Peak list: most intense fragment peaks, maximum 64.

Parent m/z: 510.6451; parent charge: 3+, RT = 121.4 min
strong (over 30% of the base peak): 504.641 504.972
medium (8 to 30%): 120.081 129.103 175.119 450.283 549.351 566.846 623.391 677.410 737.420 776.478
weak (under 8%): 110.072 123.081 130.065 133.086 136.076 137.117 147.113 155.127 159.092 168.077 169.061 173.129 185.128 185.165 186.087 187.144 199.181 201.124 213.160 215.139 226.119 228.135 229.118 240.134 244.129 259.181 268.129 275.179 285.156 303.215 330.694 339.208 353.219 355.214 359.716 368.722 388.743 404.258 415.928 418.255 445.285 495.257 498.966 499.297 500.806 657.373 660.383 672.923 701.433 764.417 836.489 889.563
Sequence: QGVLDKIVQVFKR - 0.99
PTMs: none
Molecular formula: C70H120N20O18
Source protein: histidine--tRNA ligase (HisRS, Q8IQX8)
Location: 119-131
Protein's organism: Drosophila melanogaster
Observed mass: 1528.913 Da
Residues whose order the peaks leave open: D5-K6
Peak assignments:
m/z 504.972: precursor-17(3+)
m/z 504.641: precursor-18(3+)
m/z 677.410: y5
m/z 549.351: y4
m/z 450.283: y3
m/z 623.391: y10(2+)
m/z 566.846: y9(2+)
m/z 120.081: imm F
m/z 776.478: y6
m/z 175.119: y1
m/z 737.420: b7-17
m/z 701.433: y12(2+)
m/z 388.743: y6(2+)
m/z 229.118: internal-LD
m/z 672.923: y11(2+)
m/z 495.257: b5-18
m/z 445.285: y7(2+)
m/z 186.087: b2
m/z 889.563: y7
m/z 836.489: b8-17
m/z 285.156: b3
m/z 339.208: y5(2+)
m/z 330.694: y5-17(2+)
m/z 244.129: internal-DK
m/z 415.928: y10(3+)
m/z 268.129: b3-17
m/z 368.722: b7-18(2+)
m/z 303.215: y2
m/z 168.077: b2-18
m/z 201.124: internal-LD-28
m/z 660.383: y5-17
m/z 228.135: internal-VQ
m/z 418.255: b8-18(2+)
m/z 185.165: internal-VL-28
m/z 275.179: y4(2+)
m/z 169.061: b2-17
m/z 213.160: internal-VL

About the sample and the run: The sample comes from Drosophila melanogaster. The digestion used trypsin. Run on Q Exactive Plus, fragmented with HCD.